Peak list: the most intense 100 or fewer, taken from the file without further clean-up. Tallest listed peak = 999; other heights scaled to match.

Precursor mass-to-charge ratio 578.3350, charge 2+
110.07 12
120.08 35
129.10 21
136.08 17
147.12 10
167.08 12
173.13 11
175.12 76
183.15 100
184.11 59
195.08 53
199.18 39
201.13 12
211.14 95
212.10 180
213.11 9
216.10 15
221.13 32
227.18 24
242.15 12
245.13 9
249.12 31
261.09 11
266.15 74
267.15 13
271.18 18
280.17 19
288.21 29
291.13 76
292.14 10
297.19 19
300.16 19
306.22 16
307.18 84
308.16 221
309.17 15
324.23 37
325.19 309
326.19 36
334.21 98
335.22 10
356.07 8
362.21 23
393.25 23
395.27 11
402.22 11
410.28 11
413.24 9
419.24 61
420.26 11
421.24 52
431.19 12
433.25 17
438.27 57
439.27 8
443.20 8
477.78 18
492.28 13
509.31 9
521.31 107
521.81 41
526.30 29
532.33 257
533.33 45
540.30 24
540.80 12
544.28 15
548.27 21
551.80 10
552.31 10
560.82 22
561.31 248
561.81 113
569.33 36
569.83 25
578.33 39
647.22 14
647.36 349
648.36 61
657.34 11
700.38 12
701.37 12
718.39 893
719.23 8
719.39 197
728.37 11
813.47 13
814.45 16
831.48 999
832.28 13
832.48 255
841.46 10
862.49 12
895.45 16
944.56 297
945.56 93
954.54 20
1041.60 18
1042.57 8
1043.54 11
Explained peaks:
m/z 175.12: y1 +R
m/z 288.21: y2 +L
m/z 419.24: y3 +M
m/z 532.33: y4 +L
m/z 647.36: y5 +D
m/z 718.39: y6 +A
m/z 831.48: y7 +L
m/z 944.56: y8 +L
m/z 521.31: y9^2+ +P
m/z 212.10: b2 +NP
m/z 325.19: b3 +L
m/z 438.27: b4 +L
m/z 509.31: b5 +A
m/z 271.18: y2-NH3
m/z 402.22: y3-NH3
m/z 700.38: y6-H2O
m/z 701.37: y6-NH3
m/z 813.47: y7-H2O
m/z 814.45: y7-NH3
m/z 195.08: b2-NH3
m/z 307.18: b3-H2O
m/z 308.16: b3-NH3
m/z 420.26: b4-H2O
m/z 421.24: b4-NH3
m/z 492.28: b5-NH3
m/z 184.11: a2
m/z 297.19: a3
m/z 410.28: a4
m/z 569.33: prec-H2O^2+
m/z 578.33: prec^2+
m/z 183.15: int PL-CO
m/z 199.18: int LL-CO
m/z 211.14: int PL
m/z 227.18: int LL
m/z 245.13: int LM
m/z 324.23: int PLL
m/z 413.24: int LLAD
m/z 431.19: int ADLM
m/z 213.11: b2 isotope
m/z 309.17: b3-NH3 isotope
m/z 326.19: b3 isotope
m/z 439.27: b4 isotope
m/z 521.81: y9^2+ isotope
m/z 533.33: y4 isotope
m/z 648.36: y5 isotope
m/z 719.39: y6 isotope
m/z 832.48: y7 isotope
m/z 945.56: y8 isotope
Interpretation: NPLLADLMLR
Confidence: almost certain, 99%
Not ruled out: none
Modified residues: none
Chemical formula: C51H90N14O14S
Monoisotopic mass: 1154.6482 Da
Precursor error: +6.3 ppm
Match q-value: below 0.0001
From protein: HTH arsR-type domain-containing protein (MMP0460, Q6M013)
Location: 319-328
Neutral mass: 1154.655 Da
Order not shown by the fragments: none

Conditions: The study covers Nitratidesulfovibrio vulgaris str. Hildenborough and Methanococcus maripaludis S2. Recorded for this sample: treatment: monoculture; material: whole cells; medium: CCMA medium, anaerobic, 37 °C; time: stationary phase. Enzymatic digestion was performed using trypsin. Acquisition details: instrument Orbitrap Exploris 480, fragmentation HCD.